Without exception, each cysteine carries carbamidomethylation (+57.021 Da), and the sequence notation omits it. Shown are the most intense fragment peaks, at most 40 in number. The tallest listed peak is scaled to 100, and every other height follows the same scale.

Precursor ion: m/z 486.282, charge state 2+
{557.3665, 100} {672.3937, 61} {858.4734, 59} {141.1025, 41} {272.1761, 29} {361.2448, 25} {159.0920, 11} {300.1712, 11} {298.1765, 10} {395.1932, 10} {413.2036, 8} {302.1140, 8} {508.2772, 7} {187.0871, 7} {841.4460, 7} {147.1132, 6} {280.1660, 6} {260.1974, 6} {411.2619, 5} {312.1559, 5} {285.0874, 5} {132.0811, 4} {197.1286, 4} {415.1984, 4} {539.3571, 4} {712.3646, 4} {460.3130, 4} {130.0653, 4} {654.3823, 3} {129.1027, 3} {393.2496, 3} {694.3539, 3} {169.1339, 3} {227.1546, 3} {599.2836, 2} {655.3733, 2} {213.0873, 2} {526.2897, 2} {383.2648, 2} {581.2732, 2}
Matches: {"IWDPVTLK": 0.99}
Mods: none | Monoisotopic mass: 970.5488 Da | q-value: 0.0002 | Source protein: U3 small nucleolar RNA-interacting protein 2 (LOC113492116, A0A7E5VAB7) | Location: 210-217 | Taxon: Trichoplusia ni | Order not shown by the fragments: none
Fragment assignments:
557.37  y5
672.39  y6
858.47  y7
272.18  a2
361.24  y3
159.09  imm. W
300.17  b2
298.18  internal PVT
413.20  internal DPVT
302.11  internal WD
841.45  y7-NH3
147.11  y1
280.17  internal PVT-H2O
260.20  y2
411.26  internal PVTL
312.16  internal DPV
197.13  internal PV
415.20  b3
539.36  y5-H2O
712.36  b6
460.31  y4
654.38  y6-H2O
129.10  y1-H2O
694.35  b6-H2O
169.13  internal PV-CO
655.37  y6-NH3
213.09  internal DP

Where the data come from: Species listed for the study: Spodoptera frugiperda and Trichoplusia ni. Recorded for this sample: strain: High Five; material: cells; extract: tryptic peptides, high pH reversed-phase prefractionated; method: MaxQuant Andromeda peak list, HCD FTMS. The peptides result from digestion with trypsin. Fragments with a clear isotope pattern were recalculated as singly charged ions.